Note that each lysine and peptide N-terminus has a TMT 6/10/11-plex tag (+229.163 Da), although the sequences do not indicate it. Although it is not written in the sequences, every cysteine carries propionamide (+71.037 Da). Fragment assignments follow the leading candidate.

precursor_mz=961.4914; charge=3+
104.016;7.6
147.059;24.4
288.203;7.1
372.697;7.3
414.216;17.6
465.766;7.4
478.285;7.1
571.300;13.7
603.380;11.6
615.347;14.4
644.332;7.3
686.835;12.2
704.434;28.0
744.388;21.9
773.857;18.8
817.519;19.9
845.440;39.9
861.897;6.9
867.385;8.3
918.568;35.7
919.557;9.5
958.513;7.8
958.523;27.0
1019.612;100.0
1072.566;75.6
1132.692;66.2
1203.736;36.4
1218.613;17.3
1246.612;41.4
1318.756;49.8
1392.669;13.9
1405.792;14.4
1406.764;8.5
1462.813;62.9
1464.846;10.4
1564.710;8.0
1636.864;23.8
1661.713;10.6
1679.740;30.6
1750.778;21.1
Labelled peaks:
y2 +LR 288.203
y5 +TTI 603.380
y6 +T 704.434
y7 +L 817.519
y8 +T 918.568
y9 +T 1019.612
y10 +L 1132.692
y11 +A 1203.736
y12 +N[+0.9840] 1318.756
y13 +S 1405.792
y14 +G 1462.813
y15 +C 1636.864
b2 +TF 478.285
b3 +H 615.347
b4 +E 744.388
b4(2+) 372.697
b5 +T 845.440
b6 +L 958.523
b7 +N 1072.566
b8 +C 1246.612
b11 +CGS 1564.710
b12 +N[+0.9840] 1679.740
b13 +A 1750.778
b5-H2O(2+) 414.216
b11-H2O(2+) 773.857
b12-H2O 1661.713
b13-NH3(2+) 867.385
a8 1218.613
Candidate: TFHETLNCCGSN[+0.9840]ALTTLTTTILR - 99%
Modifications: deamidation on N12
Chemical formula: C120[13C]4H205N32[15N]O41S2
Calculated mass: 2881.4517 Da
Intensity explained: 86%
Bond coverage: 18 of 22
Protein: CD81 antigen (Cd81, P35762)
Organism: Mus musculus
Residues whose order the peaks leave open: T1-F2, T19-I21, L22-R23

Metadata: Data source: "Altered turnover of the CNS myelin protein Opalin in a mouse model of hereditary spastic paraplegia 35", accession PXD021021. Biological source: Mus musculus. Recorded for this sample: material: brain myelin; mixed conditions: wild type and FA2H knockout at 6, 13 and 17 months. The proteins were cleaved with trypsin. What were the spectra measured on? LTQ Orbitrap Velos. Where isotope peaks gave a fragment's charge, it was converted to its singly charged m/z.